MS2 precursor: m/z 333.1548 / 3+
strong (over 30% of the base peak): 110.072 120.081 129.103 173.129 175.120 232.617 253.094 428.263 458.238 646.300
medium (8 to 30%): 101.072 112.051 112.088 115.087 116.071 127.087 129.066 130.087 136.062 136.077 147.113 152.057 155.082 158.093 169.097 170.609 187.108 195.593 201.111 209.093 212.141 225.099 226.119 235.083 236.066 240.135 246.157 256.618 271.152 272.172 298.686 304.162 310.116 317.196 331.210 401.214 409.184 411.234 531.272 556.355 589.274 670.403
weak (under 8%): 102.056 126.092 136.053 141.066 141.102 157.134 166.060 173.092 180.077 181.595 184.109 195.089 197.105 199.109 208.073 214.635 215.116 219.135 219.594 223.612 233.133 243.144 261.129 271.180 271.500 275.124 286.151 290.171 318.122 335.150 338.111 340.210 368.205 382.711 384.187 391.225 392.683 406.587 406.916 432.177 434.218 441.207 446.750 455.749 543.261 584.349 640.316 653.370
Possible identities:
1) VDHGMGPER | confident
Formula: C40H64N14O14S; Calculated mass: 996.4447 Da; Precursor mass error: -2.1 ppm; Explained intensity: 31%; Protein: Formyltetrahydrofolate deformylase (NCU09911, Q7S145); Residues: 243-251; Neutral mass: 996.443 Da; Order not shown by the fragments: V1-H3
Peaks accounted for: 175.120 = y1 | 110.072 = imm H | 646.300 = y6 | 458.238 = y4 | 158.093 = y1-NH3 | 187.108 = a2 | 304.162 = y2 | 112.088 = imm R-NH3 | 401.214 = y3 | 201.111 = y3++ | 409.184 = b4 | 310.116 = internal-DHG | 589.274 = y5 | 102.056 = imm E | 441.207 = y4-NH3 | 384.187 = y3-NH3 | 286.151 = y2-H2O

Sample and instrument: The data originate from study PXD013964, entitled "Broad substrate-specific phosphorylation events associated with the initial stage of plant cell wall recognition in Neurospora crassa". The sample analysed here came from Neurospora crassa. Recorded for this sample: strain: FGSC 2489; genotype: wild type; medium: Vogel's salts, pre-grown on 2% sucrose; treatment: D-xylose; dose: 2 mM; time: 2 minute. The proteins had been digested by trypsin. Instrument used: Q Exactive.